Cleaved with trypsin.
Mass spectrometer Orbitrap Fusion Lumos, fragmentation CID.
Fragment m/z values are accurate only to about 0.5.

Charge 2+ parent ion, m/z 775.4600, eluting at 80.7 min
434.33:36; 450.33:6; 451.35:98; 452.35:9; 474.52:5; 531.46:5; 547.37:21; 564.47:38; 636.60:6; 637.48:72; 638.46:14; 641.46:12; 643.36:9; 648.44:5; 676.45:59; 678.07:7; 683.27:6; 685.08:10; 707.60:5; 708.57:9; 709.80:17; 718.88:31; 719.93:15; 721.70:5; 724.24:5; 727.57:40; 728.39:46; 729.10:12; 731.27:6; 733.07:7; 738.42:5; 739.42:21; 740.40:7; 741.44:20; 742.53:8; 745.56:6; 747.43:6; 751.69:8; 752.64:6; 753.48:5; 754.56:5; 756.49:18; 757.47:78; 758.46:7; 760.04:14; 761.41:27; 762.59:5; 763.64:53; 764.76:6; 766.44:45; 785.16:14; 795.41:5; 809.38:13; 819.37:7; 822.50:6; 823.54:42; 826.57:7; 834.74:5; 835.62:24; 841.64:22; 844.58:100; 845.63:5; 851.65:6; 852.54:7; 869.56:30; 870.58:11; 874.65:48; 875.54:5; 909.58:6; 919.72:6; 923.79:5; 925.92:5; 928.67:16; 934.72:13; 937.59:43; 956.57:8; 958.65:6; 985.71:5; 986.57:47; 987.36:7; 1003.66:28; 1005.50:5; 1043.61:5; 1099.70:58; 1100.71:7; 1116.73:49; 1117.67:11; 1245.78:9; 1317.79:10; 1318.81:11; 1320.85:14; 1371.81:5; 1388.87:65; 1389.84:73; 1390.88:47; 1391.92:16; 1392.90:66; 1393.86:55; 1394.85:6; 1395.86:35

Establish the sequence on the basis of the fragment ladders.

Converting the precursor at m/z 775.4600 (2+) to neutral mass gives 1548.905 Da.

From the C-terminus, the y series, with water plus one proton (19.018) as its origin:
y1 451.35: +432.33 = K(+304.21)
y2 564.47: +113.12 = L/I
y3 727.57: +163.10 = Y
y4 874.65: +147.08 = F
y5 1003.66: +129.01 = E
y6 1116.73: +113.07 = L/I
MH+ minus the last y ion: 433.18 = E with the terminal +304.21

The b series is read from the N-terminus and starts from a proton (1.007):
b1 434.33: +433.32 = E with the terminal +304.21
b2 547.37: +113.04 = L/I
b3 676.45: +129.08 = E
b4 823.54: +147.09 = F
b5 986.57: +163.03 = Y
b6 1099.70: +113.13 = L/I
Between the last b ion and the whole peptide (MH+ - H2O): 432.20 = K(+304.21)

matched_peptide = (tmtpro)-ELEFYLK(tmtpro); calculated_mass = 1548.905 Da. The ladders do not distinguish L from I.

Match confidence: 0.98
Marked peaks: 451.35 y1+; 564.47 y2+; 727.57 y3+; 874.65 y4+; 1003.66 y5+; 1116.73 y6+; 434.33 b1+; 547.37 b2+; 676.45 b3+; 823.54 b4+; 986.57 b5+; 1099.70 b6+; 985.71 y5-H2O+; 648.44 a3+; 766.44 precursor-H2O++; 452.35 y1+ iso1; 875.54 y4+ iso1; 1100.71 b6+ iso1; 1117.67 y6+ iso1